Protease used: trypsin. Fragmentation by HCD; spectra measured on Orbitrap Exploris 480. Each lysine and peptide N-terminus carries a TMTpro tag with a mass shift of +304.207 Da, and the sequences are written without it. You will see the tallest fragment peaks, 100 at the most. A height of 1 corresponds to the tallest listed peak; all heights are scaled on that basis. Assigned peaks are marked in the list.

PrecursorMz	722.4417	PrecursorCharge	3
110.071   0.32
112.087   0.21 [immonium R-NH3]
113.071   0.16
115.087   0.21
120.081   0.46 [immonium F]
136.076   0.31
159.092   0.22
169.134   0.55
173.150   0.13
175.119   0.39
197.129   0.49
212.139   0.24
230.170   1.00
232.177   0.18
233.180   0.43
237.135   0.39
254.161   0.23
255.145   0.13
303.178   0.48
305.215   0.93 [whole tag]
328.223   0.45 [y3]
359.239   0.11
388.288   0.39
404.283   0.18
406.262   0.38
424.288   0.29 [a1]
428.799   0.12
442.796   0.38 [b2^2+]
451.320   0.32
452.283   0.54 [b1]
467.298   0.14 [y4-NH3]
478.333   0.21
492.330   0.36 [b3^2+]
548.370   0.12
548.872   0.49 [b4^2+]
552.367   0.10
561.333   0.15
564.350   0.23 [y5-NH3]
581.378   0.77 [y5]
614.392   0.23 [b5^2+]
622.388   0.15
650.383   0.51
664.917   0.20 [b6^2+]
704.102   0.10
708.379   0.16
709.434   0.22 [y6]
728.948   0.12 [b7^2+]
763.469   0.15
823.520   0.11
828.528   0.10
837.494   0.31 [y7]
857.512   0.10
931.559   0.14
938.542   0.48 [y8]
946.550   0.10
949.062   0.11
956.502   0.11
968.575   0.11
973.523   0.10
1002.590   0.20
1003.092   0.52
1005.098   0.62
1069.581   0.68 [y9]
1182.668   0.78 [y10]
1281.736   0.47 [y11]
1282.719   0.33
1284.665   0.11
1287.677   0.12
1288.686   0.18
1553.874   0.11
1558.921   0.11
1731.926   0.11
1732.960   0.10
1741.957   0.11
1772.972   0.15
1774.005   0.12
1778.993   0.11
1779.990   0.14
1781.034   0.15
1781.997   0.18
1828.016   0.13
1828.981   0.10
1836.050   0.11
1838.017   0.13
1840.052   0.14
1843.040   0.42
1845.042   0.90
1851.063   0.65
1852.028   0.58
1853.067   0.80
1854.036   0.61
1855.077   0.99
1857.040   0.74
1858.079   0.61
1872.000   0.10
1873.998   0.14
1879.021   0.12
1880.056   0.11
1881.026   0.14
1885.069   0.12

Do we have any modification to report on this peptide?
Nope.

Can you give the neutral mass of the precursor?
From (m/z − 1.00728) × 3 we get 2164.303 Da.

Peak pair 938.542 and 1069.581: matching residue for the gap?
Peak-to-peak difference 131.039; matches methionine (M), residue mass 131.040.

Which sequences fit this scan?
1) FKVLMTQQPRPVL (prob. 99%)

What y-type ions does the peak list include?
y3, y5, y6, y7, y8, y9, y10 and y11.

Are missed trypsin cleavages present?
Count: 1. Location: after K2.

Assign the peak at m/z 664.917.
The signal at m/z 664.917 is annotated b6^2+: the first 6 residues (FKVLMT), charge 2+.

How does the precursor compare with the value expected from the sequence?
Calculation gives m/z 722.4423, hence an error of -0.9 ppm.